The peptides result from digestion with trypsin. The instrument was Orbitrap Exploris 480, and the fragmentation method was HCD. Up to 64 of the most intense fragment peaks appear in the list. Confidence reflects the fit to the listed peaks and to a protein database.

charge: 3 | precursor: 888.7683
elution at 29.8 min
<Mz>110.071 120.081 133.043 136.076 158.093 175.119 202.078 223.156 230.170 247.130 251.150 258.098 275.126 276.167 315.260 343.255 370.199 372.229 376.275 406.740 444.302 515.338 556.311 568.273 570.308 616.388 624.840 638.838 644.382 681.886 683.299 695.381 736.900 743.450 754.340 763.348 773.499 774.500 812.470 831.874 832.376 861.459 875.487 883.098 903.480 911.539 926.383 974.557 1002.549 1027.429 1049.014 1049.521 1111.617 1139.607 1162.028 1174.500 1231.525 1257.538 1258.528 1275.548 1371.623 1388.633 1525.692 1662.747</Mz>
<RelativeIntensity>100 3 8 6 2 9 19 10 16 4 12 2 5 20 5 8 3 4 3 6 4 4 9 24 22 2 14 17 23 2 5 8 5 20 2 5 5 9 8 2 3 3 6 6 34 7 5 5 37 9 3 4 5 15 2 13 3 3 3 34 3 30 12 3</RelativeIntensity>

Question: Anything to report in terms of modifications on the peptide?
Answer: Yes, the peptide has a TMT 6/10/11-plex tag on the N-terminus and carbamidomethylation on C6.

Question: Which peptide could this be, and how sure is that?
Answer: [TMT6plex]-ITAEVC[Carbamidomethyl]VHHLTFTNEDYETR (99%)

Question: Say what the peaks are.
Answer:
110.071 imm H
120.081 imm F
133.043 imm C(cam)
136.076 imm Y
158.093 y1-NH3
175.119 y1
223.156 internal-HL-CO
230.170 whole tag
247.130 internal-HH-CO
251.150 internal-HL
275.126 internal-HH
276.167 y2
315.260 a1
343.255 b1
444.302 b2
515.338 b3
568.273 y4
570.308 b8²⁺
616.388 a4
638.838 b9²⁺
644.382 b4
683.299 y5
695.381 b10²⁺
736.900 b11-H2O²⁺
743.450 b5
754.340 y12-H2O²⁺
763.348 y12²⁺
831.874 y13²⁺
832.376 y13²⁺ M+1
875.487 a6
883.098 prec-NH3³⁺
903.480 b6
926.383 y7
974.557 a7
1002.549 b7
1027.429 y8
1049.014 b16²⁺
1049.521 b16²⁺ M+1
1111.617 a8
1139.607 b8
1174.500 y9
1257.538 y10-H2O
1258.528 y10-NH3
1275.548 y10
1388.633 y11
1525.692 y12
1662.747 y13

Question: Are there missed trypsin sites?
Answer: Missed sites: 0.

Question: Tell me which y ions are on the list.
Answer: y1, y2, y4, y5, y7, y8, y9, y10, y11, y12 and y13.

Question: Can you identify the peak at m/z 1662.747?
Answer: The peak at m/z 1662.747 belongs to y13, i.e. the last 13 residues (HHLTFTNEDYETR), charge 1+.